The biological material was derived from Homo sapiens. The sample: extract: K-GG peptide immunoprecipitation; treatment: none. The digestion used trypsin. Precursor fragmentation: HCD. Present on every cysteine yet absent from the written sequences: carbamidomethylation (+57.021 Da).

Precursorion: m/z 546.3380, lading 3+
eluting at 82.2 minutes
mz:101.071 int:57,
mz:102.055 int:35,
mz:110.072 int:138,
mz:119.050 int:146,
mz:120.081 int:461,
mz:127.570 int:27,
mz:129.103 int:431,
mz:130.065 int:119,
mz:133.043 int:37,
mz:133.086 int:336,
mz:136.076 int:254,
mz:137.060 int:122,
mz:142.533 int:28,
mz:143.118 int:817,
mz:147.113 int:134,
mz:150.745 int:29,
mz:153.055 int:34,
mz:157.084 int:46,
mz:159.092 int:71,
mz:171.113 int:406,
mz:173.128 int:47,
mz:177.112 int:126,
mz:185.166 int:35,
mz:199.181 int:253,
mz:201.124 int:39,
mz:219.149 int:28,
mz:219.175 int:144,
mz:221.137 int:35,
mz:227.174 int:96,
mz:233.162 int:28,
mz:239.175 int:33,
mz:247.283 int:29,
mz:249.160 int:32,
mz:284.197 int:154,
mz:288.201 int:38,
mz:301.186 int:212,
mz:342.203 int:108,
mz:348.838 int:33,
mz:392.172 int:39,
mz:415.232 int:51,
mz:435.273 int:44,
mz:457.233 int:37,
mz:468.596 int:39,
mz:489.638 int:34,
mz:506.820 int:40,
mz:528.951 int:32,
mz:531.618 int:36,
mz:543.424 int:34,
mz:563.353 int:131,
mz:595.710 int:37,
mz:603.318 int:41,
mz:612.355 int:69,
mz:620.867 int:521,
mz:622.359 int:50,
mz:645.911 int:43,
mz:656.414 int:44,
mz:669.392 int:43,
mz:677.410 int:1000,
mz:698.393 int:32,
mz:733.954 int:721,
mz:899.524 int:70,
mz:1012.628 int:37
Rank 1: GLILDLLDKLKNPGK - 0.99
PTMs: none; Formula: C75H133N19O21; Monoisotopic mass: 1635.9923 Da; Precursor error: -0.1 ppm; Explained intensity: 64%; Bonds covered: 10 of 14; Source protein: Mitogen-activated protein kinase kinase kinase kinase 1 (MAP4K1, Q92918); Location: 282-296; Order not shown by the fragments: G1-L2, D8-K9, L10-K11, P13-G14
Fragment assignments: 147.11: y1, 301.19: y3, 415.23: y4, 656.41: y6, 899.52: y8, 1012.63: y9, 506.82: y9++, 563.35: y10++, 620.87: y11++, 677.41: y12++, 733.95: y13++, 489.64: y13+++, 171.11: b2, 284.20: b3, 129.10: y1-H2O, 612.36: y11-NH3++, 143.12: a2, 199.18: internal LI-CO, 227.17: internal LI, 342.20: internal ILD, 457.23: internal DLLD